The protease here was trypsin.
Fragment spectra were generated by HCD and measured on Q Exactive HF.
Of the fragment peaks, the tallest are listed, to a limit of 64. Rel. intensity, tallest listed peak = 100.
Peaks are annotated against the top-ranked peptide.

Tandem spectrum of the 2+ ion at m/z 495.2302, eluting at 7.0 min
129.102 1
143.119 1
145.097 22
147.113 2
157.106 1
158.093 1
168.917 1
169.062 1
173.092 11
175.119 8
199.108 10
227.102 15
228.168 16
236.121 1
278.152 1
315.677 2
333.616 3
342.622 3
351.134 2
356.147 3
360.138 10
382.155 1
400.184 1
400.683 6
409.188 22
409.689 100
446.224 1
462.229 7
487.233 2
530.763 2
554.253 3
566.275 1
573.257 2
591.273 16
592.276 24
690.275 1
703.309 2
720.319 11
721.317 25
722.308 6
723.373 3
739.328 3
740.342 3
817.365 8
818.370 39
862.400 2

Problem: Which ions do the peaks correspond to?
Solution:
175.119  y1 +R
462.229  y4 +GTE
591.273  y5 +E
720.319  y6 +E
817.365  y7 +P
409.188  y7(2+)
173.092  b2 +TA
158.093  y1-NH3
573.257  y5-H2O
400.184  y7-H2O(2+)
145.097  a2
356.147  internal PEE

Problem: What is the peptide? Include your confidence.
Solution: TAPEEGTER (99%)